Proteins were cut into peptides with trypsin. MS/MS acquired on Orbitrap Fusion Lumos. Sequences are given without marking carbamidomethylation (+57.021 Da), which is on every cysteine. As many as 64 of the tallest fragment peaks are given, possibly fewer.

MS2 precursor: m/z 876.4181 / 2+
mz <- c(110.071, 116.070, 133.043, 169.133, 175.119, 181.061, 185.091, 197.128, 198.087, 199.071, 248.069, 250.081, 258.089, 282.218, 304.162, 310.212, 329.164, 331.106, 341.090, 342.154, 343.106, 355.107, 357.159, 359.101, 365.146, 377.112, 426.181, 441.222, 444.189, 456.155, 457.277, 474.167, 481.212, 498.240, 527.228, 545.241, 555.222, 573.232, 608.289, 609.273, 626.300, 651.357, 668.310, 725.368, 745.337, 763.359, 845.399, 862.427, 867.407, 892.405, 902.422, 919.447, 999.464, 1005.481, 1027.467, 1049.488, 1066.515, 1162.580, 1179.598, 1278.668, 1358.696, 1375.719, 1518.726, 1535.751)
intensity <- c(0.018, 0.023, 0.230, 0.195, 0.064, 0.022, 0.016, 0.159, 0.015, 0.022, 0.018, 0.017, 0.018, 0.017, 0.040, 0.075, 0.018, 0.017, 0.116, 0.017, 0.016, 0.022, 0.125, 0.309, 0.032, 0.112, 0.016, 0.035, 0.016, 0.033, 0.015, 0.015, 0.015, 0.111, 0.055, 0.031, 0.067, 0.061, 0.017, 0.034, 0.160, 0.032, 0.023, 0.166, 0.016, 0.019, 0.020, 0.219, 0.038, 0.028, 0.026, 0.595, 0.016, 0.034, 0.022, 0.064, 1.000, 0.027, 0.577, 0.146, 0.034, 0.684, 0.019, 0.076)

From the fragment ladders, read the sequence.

Precursor m/z 876.4181 at 2+ works out to 1750.822 Da neutral mass.

y series | from C-terminus | start H2O + H+ (19.018):
y1 175.119: +156.101 = R
y2 304.162: +129.043 = E
y3 441.222: +137.060 = H
y4 498.240: +57.018 = G
y5 626.300: +128.060 = Q
y6 725.368: +99.068 = V
y7 862.427: +137.059 = H
y8 919.447: +57.020 = G
y9 1066.515: +147.068 = F
y10 1179.598: +113.083 = L/I
y11 1278.668: +99.070 = V
y12 1375.719: +97.051 = P
y13 1535.751: +160.032 = C(+57.02)
Last y -> MH+ (whole peptide): 216.08 = tentatively D + T, or E + S, order unknown

The b-ion series, read from the N-terminus, with a start of 1.007 (one proton):
b 377.112: +376.105 = unidentified residues
b 474.167: +97.055 = P
b 573.232: +99.065 = V
b 1027.467: +454.235 = unidentified residues

Result: {216.08}CPVLFGHVQGHER, incomplete where a mass is shown. L is written for L/I.

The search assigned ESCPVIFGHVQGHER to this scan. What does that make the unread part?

216.08 Da is ES, whose residues add up to 216.075.
The peptide's calculated mass is 1750.821 Da.

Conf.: near certain
Peak labels: immonium H (110.071); immonium C(cam) (133.043); internal PV-CO (169.133); y(1) (175.119); internal PV (197.128); b(2)-H2O (199.071); internal SC (248.069); internal CP (258.089); y(2) (304.162); internal PVI (310.212); internal FGH (342.154); internal CPV (357.159); b(3)-H2O (359.101); b(3) (377.112); y(3) (441.222); internal SCPV (444.189); b(4)-H2O (456.155); internal PVIF (457.277); b(4) (474.167); y(4)-NH3 (481.212); y(4) (498.240); a(5) (545.241); b(5)-H2O (555.222); b(5) (573.232); y(5)-H2O (608.289); y(5)-NH3 (609.273); y(5) (626.300); internal PVIFGH (651.357); b(6)-H2O (668.310); y(6) (725.368); y(7)-NH3 (845.399); y(7) (862.427); prec-H2O^2 (867.407); y(8)-NH3 (902.422); y(8) (919.447); a(9) (999.464); b(9) (1027.467); y(9)-NH3 (1049.488); y(9) (1066.515); y(10)-NH3 (1162.580); y(10) (1179.598); y(11) (1278.668); y(12)-NH3 (1358.696); y(12) (1375.719); y(13)-NH3 (1518.726); y(13) (1535.751)